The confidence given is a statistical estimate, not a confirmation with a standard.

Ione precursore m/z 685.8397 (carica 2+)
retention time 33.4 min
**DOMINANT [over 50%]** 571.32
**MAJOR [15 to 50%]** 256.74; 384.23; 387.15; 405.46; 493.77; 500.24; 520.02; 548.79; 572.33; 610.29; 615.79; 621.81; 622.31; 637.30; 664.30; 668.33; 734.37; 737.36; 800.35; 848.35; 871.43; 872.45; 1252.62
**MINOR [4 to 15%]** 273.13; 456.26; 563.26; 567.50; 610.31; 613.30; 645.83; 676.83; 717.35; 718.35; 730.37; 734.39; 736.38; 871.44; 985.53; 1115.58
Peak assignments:
m/z 571.32: y5
m/z 500.24: b4
m/z 637.30: b5
m/z 387.15: b3
m/z 800.35: b6
m/z 548.79: y9-NH3^2
m/z 621.81: y10^2
m/z 622.31: y10^2 13C
m/z 613.30: y10-NH3^2
m/z 456.26: y4-H2O
m/z 871.44: y7
m/z 676.83: p-H2O^2
m/z 734.39: y6
Top hit: (cam)-AEELHYPLGER, 90%
Monoisotopic mass: 1369.6626 Da
Matched intensity: 41%
Bond coverage: 5 of 10
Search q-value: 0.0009
Protein match: Reticulocalbin-2 (RCN2, Q14257)
Position in protein: 25-35

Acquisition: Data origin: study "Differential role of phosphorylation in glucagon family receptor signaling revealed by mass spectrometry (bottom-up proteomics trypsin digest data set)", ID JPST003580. The biological source of the sample is Homo sapiens. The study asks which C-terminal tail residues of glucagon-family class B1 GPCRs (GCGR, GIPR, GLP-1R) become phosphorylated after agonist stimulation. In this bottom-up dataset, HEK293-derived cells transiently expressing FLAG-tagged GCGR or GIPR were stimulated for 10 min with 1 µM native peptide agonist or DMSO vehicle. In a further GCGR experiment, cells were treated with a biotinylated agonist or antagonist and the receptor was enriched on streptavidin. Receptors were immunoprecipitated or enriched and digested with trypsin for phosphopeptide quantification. Conditions of this sample: strain: FreeStyle 293-F; material: cells; treatment: GIP (1-42); dose: 1 µM; time: 10 min. Peptides were generated by digestion with trypsin.